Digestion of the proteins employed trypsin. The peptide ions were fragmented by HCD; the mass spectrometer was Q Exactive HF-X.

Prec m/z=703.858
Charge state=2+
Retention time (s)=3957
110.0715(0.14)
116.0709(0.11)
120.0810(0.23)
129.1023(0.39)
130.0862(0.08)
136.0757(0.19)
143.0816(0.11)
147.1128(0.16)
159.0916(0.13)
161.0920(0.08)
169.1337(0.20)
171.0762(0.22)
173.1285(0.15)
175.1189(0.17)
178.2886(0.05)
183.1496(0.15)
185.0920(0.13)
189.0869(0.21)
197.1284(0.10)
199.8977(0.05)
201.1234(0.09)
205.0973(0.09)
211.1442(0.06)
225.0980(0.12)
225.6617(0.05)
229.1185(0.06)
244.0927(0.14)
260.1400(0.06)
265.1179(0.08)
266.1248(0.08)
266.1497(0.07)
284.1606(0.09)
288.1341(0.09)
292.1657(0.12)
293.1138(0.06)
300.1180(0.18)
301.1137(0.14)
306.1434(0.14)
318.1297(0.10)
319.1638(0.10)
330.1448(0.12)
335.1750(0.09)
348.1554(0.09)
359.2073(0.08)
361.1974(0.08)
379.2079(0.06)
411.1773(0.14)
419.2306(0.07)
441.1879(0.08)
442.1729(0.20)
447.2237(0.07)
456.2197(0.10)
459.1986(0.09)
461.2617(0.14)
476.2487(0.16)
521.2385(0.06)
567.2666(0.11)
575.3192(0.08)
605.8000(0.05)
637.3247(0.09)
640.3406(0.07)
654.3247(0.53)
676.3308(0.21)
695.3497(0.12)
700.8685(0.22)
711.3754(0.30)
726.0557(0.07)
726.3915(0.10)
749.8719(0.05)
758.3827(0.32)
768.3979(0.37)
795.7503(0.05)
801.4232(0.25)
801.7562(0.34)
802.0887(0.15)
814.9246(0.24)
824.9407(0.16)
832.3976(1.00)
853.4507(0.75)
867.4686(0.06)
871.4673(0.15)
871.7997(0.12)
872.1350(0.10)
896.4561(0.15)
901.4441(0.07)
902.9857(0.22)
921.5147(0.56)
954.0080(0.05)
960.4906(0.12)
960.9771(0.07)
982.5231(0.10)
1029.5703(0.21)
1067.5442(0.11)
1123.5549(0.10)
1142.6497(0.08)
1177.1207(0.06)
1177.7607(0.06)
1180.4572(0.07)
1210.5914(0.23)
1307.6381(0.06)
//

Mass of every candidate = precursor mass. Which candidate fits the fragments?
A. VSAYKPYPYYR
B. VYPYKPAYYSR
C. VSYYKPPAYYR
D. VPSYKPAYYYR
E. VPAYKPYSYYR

The peptide is VPSYKPAYYYR (D).

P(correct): 0.99
Assignments:
- y1+, 175.1189
- y6+, 832.3976
- y7+, 960.4906
- y8+, 1123.5549
- y9+, 1210.5914
- y9++, 605.8000
- y10+, 1307.6381
- y10++, 654.3247
- b2+, 197.1284
- b3+, 284.1606
- b4+, 447.2237
- b5+, 575.3192
- b3-H2O+, 266.1497
- a2+, 169.1337
- a4+, 419.2306
- precursor-NH3++, 695.3497
- internal PSY-H2O, 330.1448
- internal PSY, 348.1554
- internal PSYK, 476.2487
- immonium Y, 136.0757